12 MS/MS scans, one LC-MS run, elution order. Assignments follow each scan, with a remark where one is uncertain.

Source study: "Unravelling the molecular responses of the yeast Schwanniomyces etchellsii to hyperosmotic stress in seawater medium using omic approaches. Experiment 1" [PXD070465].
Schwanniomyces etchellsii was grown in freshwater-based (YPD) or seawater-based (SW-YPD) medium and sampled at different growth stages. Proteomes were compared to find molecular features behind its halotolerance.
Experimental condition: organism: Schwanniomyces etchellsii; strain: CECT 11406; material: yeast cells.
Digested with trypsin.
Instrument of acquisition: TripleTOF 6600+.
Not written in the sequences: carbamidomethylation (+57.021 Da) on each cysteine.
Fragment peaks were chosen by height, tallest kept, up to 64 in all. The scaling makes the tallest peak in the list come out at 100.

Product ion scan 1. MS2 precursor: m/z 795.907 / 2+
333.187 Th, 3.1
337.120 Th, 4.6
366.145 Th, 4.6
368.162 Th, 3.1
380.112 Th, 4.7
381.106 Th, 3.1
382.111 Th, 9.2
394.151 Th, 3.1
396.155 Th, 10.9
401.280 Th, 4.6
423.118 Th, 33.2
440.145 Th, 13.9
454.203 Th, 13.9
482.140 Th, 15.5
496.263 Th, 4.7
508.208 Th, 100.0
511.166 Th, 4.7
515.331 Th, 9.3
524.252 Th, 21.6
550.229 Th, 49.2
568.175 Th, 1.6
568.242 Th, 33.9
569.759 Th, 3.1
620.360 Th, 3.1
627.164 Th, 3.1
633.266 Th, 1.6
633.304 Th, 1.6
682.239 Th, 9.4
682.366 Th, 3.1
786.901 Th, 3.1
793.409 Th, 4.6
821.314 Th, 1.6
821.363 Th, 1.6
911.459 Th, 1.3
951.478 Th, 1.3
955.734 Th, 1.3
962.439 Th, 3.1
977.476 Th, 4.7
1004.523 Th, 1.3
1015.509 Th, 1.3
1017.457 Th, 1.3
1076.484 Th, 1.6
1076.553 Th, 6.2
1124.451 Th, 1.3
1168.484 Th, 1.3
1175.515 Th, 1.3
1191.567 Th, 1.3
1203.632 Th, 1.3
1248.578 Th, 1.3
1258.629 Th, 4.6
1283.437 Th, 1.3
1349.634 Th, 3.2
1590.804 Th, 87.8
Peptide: KLTGDVSEKGAGDASR
Match confidence: 90%
Other possibilities: nothing close
Chemical formula: C64H111N21O26
Matched intensity: 6%
Bonds covered: 7 of 15
Identified fragments: 333.187 (y3); 633.304 (y7); 977.476 (y10); 1076.553 (y11); 1191.567 (y12); 1248.578 (y13); 1349.634 (y14); 1258.629 (b13); 786.901 (precursor-H2O^2+)

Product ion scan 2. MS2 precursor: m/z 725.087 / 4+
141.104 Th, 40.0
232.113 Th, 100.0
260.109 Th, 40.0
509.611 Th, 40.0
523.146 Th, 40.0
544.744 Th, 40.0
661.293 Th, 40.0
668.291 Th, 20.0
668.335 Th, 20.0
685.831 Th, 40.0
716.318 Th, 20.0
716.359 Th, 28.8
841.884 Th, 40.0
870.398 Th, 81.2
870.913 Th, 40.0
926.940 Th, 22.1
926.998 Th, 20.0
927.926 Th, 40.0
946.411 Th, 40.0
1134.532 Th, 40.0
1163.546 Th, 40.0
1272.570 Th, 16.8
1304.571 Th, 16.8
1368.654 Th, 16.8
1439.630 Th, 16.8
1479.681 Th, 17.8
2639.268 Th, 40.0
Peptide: CVPTNASESVLGANEPHHQQNVESHR
Match confidence: 90%
Other possibilities: nothing close
Chemical formula: C118H185N41O43S
Matched intensity: 46%
Bonds covered: 8 of 25
Identified fragments: 1134.532 (y9); 1368.654 (y11); 841.884 (y14^2+); 870.398 (y15^2+); 926.940 (y16^2+); 1163.546 (y21^2+); 260.109 (b2); 946.411 (b9); 1479.681 (y12-H2O); 232.113 (a2)

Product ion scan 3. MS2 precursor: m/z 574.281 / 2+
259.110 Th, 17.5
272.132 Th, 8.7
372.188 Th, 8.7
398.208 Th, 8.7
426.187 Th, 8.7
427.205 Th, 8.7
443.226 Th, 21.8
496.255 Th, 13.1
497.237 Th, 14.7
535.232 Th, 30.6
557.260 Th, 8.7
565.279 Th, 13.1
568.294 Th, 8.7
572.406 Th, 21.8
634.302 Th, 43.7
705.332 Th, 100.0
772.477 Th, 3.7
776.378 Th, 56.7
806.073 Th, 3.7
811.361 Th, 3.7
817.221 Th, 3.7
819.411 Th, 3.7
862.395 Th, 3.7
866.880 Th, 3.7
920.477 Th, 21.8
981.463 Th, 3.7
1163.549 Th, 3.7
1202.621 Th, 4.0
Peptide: SGNLAAVACER
Match confidence: 90%
Other possibilities: nothing close
Chemical formula: C45H78N16O17S
Matched intensity: 67%
Bonds covered: 4 of 10
Identified fragments: 535.232 (y4); 634.302 (y5); 705.332 (y6); 776.378 (y7); 372.188 (b4); 443.226 (b5); 496.255 (b6-H2O); 497.237 (b6-NH3); 565.279 (precursor-H2O^2+)

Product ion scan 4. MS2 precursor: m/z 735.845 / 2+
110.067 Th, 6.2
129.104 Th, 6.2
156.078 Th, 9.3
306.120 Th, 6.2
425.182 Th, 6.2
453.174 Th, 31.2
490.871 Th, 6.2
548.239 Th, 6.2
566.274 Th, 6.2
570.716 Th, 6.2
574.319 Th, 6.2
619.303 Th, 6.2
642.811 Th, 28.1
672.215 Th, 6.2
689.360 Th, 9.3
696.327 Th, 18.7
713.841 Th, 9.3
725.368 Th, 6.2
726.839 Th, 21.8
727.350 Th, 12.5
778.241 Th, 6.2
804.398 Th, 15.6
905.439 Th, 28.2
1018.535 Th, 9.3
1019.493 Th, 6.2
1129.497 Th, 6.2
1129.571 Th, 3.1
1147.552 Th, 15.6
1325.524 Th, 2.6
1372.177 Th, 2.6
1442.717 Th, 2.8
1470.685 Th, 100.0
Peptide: ADHELTDDVNSVR
Match confidence: 99%
Other possibilities: nothing close
Chemical formula: C59H95N19O25
Matched intensity: 68%
Bonds covered: 6 of 12
Identified fragments: 689.360 (y6); 804.398 (y7); 905.439 (y8); 1018.535 (y9); 1147.552 (y10); 642.811 (y11^2+); 453.174 (b4); 1129.571 (y10-H2O); 306.120 (b3-H2O); 548.239 (b5-H2O); 425.182 (a4); 726.839 (precursor-H2O^2+); 1470.685 (precursor)

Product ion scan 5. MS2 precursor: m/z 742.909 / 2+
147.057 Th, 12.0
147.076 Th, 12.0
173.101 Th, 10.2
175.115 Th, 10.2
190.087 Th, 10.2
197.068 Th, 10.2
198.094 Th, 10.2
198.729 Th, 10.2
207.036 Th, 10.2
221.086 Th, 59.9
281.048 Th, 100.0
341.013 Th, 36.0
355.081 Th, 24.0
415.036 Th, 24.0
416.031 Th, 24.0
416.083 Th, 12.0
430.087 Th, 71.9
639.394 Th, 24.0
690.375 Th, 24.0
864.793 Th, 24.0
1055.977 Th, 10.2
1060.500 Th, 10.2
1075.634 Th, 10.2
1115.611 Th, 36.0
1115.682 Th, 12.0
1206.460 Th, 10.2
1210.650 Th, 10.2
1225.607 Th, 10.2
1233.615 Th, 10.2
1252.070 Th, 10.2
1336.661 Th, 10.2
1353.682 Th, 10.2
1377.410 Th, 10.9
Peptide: IGAQSELFIHELK
Match confidence: 90%
Other possibilities: nothing close
Chemical formula: C68H109N17O20
Matched intensity: 10%
Bonds covered: 3 of 12
Identified fragments: 639.394 (y5); 1115.611 (y9); 1225.607 (b11)

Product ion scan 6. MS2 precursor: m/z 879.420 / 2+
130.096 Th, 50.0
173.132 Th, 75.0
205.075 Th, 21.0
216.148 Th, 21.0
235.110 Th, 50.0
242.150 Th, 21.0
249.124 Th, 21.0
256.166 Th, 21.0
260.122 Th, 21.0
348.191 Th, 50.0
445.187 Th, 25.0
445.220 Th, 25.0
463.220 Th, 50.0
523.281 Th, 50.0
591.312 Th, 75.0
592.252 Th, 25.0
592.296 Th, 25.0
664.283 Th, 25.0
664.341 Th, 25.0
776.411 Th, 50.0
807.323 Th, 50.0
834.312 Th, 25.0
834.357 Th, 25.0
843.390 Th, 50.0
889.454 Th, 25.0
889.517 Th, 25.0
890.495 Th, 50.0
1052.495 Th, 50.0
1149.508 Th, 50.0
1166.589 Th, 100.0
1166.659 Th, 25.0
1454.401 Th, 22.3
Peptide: SLFDENYNLASTQQK
Match confidence: 90%
Other possibilities: nothing close
Chemical formula: C76H116N20O28
Matched intensity: 29%
Bonds covered: 4 of 14
Identified fragments: 591.312 (y5); 1166.589 (y10); 348.191 (b3); 463.220 (b4); 592.252 (b5); 1149.508 (b10-H2O)

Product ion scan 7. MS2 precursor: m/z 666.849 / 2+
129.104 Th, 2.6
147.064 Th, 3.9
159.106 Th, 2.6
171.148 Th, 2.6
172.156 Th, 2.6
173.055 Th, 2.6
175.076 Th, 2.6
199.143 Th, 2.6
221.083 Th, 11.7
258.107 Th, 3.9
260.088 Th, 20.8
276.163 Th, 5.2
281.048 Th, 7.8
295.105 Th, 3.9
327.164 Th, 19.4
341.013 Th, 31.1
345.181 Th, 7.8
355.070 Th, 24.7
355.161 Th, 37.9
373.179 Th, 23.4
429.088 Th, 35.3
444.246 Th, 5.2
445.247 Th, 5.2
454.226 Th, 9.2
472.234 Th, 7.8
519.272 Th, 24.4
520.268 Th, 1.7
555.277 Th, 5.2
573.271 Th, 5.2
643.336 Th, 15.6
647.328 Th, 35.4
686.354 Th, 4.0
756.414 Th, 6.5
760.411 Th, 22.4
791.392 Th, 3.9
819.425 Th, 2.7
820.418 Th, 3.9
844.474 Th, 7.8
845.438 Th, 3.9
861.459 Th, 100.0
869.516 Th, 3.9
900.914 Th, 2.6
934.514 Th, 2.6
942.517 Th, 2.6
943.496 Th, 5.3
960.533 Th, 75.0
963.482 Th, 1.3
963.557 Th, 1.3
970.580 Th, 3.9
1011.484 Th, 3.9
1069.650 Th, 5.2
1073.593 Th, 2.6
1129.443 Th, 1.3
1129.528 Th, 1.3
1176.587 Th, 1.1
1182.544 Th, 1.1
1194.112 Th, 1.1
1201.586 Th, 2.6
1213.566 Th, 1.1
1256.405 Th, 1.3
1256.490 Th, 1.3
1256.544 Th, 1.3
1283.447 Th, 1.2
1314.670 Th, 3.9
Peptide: GDSIVTIQGWTR
Match confidence: 99%
Other possibilities: nothing close
Chemical formula: C58H93N17O19
Matched intensity: 55%
Bonds covered: 8 of 11
Identified fragments: 276.163 (y2); 519.272 (y4); 647.328 (y5); 760.411 (y6); 861.459 (y7); 960.533 (y8); 1073.593 (y9); 173.055 (b2); 260.088 (b3); 472.234 (b5); 942.517 (y8-H2O); 943.496 (y8-NH3); 355.161 (b4-H2O); 454.226 (b5-H2O); 555.277 (b6-H2O); 444.246 (a5)

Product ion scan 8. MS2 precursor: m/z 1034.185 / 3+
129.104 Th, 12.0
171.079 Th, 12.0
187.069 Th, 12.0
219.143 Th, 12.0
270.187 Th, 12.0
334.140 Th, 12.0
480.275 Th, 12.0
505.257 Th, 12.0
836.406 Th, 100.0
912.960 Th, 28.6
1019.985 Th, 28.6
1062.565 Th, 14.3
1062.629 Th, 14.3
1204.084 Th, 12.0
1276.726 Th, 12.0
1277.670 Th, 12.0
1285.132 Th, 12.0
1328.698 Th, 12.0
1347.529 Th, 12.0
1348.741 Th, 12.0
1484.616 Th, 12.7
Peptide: DAFVVYQGHHGETGAALADVILPGAAYTEK
Match confidence: 60%
Other possibilities: nothing close
Identified fragments: 836.406 (y8); 1062.565 (y10); 1285.132 (y25^2+); 187.069 (b2); 334.140 (b3); 1019.985 (b20^2+)

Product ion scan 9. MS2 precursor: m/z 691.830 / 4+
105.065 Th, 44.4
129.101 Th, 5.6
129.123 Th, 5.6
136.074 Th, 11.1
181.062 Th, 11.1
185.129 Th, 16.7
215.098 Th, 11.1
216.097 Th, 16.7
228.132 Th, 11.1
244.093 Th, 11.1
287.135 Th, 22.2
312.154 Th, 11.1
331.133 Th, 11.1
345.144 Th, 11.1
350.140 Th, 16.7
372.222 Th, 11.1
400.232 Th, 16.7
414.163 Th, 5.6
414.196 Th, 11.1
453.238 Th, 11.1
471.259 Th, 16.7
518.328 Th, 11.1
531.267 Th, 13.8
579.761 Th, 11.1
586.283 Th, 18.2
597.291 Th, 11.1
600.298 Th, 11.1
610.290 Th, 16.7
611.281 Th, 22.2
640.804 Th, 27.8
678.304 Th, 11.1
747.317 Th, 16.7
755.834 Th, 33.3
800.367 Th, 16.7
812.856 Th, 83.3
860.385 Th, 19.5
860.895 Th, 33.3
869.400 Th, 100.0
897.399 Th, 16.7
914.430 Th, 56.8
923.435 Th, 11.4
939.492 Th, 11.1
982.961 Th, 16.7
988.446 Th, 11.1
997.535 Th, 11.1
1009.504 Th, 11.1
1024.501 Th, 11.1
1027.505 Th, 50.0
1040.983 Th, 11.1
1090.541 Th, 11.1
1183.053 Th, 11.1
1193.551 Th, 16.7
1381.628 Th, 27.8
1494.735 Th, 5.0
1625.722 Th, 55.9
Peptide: SQAIADVDNLLNETSNFHANSFSNR
Match confidence: 99%
Other possibilities: nothing close
Chemical formula: C116H178N36O43
Matched intensity: 61%
Bonds covered: 14 of 24
Identified fragments: 610.290 (y5); 1193.551 (y10); 640.804 (y11^2+); 1381.628 (y12); 755.834 (y13^2+); 812.856 (y14^2+); 869.400 (y15^2+); 982.961 (y17^2+); 1183.053 (y21^2+); 216.097 (b2); 287.135 (b3); 471.259 (b5); 586.283 (b6); 800.367 (b8); 914.430 (b9); 1027.505 (b10); 747.317 (y13-NH3^2+); 860.385 (y15-H2O^2+); 860.895 (y15-NH3^2+); 453.238 (b5-H2O); 897.399 (b9-NH3); 1009.504 (b10-H2O); 185.129 (internal AI); 244.093 (internal NE)

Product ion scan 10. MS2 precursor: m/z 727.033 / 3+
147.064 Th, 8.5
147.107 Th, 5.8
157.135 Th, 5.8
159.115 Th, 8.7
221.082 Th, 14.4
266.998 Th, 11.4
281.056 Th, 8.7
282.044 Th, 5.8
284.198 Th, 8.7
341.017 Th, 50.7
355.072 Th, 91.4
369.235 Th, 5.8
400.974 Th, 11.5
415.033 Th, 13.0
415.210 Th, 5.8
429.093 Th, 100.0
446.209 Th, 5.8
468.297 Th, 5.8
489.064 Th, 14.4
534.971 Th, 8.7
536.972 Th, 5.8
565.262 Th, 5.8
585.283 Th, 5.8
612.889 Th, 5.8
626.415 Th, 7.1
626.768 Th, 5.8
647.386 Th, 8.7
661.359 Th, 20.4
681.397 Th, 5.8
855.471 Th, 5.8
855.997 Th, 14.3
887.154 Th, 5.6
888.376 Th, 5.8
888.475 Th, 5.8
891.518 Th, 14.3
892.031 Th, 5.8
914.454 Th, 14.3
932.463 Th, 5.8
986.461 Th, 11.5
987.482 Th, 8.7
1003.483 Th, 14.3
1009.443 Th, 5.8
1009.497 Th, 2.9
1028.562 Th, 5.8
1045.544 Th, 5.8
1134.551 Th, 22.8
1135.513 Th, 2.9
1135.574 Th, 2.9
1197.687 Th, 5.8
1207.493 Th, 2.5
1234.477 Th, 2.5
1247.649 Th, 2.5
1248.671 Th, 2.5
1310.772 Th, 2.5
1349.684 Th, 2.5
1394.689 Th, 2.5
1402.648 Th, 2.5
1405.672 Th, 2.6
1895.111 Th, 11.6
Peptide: VSVETSLDTIMDNIESQVAK
Match confidence: 90%
Other possibilities: nothing close
Chemical formula: C91H155N23O36S
Matched intensity: 16%
Bonds covered: 6 of 19
Identified fragments: 159.115 (y3^2+); 661.359 (y6); 888.475 (y8); 1134.551 (y10); 1247.649 (y11); 932.463 (b9); 1045.544 (b10); 1405.672 (b13); 986.461 (y9-NH3); 585.283 (b6-H2O); 914.454 (b9-H2O)

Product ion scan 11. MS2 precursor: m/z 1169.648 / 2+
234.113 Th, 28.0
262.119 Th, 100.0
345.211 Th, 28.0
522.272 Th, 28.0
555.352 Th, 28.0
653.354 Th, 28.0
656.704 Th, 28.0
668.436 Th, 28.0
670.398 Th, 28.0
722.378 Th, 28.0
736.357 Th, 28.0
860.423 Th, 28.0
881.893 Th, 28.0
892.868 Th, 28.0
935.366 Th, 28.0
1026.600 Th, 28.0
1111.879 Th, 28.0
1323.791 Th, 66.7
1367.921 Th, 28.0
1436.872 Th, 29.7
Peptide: NFTVDPEVIVSLGDLAIPLPTK
Match confidence: 90%
Other possibilities: nothing close
Chemical formula: C108H176N24O33
Matched intensity: 42%
Bonds covered: 6 of 21
Identified fragments: 345.211 (y3); 555.352 (y5); 668.436 (y6); 1323.791 (y13); 1436.872 (y14); 262.119 (b2)

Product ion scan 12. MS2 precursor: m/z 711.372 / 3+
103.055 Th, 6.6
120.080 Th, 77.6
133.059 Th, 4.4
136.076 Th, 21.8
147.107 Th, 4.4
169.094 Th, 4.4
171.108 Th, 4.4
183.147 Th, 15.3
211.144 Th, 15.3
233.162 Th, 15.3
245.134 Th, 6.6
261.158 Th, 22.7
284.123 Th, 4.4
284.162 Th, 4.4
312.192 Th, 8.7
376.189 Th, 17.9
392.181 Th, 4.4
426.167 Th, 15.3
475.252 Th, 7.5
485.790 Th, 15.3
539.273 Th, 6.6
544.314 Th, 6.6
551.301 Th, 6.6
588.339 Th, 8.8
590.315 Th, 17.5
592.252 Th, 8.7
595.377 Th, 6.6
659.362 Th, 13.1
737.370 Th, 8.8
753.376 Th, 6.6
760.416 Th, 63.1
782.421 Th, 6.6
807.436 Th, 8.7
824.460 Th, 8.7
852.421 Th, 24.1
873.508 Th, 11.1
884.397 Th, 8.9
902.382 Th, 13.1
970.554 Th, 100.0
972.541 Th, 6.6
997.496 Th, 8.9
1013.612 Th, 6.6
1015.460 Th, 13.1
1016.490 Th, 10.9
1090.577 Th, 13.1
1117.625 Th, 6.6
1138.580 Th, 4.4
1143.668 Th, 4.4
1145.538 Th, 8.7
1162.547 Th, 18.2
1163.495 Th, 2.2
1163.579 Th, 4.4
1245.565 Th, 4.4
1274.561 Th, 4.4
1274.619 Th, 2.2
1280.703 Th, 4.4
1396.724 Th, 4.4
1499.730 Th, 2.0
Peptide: LFTDLFDYFPITALVDNK
Match confidence: 99%
Other possibilities: nothing close
Chemical formula: C103H150N20O29
Matched intensity: 67%
Bonds covered: 11 of 17
Identified fragments: 376.189 (y3); 475.252 (y4); 588.339 (y5); 659.362 (y6); 760.416 (y7); 873.508 (y8); 970.554 (y9); 485.790 (y9^2+); 1117.625 (y10); 1280.703 (y11); 261.158 (b2); 590.315 (b5); 852.421 (b7); 1015.460 (b8); 1162.547 (b9); 233.162 (a2); 211.144 (internal PI); 312.192 (internal PIT); 426.167 (internal FDY); 120.080 (imm F); 136.076 (imm Y)